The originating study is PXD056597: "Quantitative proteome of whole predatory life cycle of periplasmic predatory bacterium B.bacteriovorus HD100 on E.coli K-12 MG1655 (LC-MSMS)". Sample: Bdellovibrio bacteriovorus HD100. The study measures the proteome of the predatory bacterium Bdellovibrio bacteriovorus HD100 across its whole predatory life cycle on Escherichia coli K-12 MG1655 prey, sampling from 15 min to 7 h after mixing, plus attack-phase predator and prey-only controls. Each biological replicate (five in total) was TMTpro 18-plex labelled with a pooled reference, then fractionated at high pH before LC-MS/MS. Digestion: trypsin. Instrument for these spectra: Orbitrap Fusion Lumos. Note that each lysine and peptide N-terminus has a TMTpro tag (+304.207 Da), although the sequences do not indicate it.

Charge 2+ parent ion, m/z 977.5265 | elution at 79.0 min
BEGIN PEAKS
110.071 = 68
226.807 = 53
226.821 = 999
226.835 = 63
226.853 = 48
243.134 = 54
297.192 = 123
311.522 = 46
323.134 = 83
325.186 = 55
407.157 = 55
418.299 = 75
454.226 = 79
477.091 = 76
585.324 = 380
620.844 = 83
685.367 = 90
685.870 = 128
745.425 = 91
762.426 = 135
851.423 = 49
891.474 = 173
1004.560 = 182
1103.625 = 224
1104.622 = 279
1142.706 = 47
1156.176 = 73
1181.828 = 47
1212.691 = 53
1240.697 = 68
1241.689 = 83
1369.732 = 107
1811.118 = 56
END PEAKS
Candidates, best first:
  ITQDELVHEPGGLEL (very strong, 99%)
PTMs: only the fixed ones; Error: +0.2 ppm; Cleavages seen: 7 of 14; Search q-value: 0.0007; Organism: Bdellovibrio bacteriovorus; Precursor neutral mass: 1953.038 Da; Residues the ladder does not order: T2-D4, P10-L15
Ions assigned: 585.32 y6+; 1104.62 b7+ M+1; 1103.63 b7+; 1004.56 b6+; 891.47 b5+; 762.43 b4+; 685.87 b9++ M+1; 1369.73 b9+; 685.37 b9++; 620.84 b8++; 454.23 int. PGGLE; 418.30 b1+; 1240.70 b8+; 110.07 Imm-H; 325.19 int. PGGL; 243.13 y2-H2O+; 1212.69 a8+; 851.42 y8+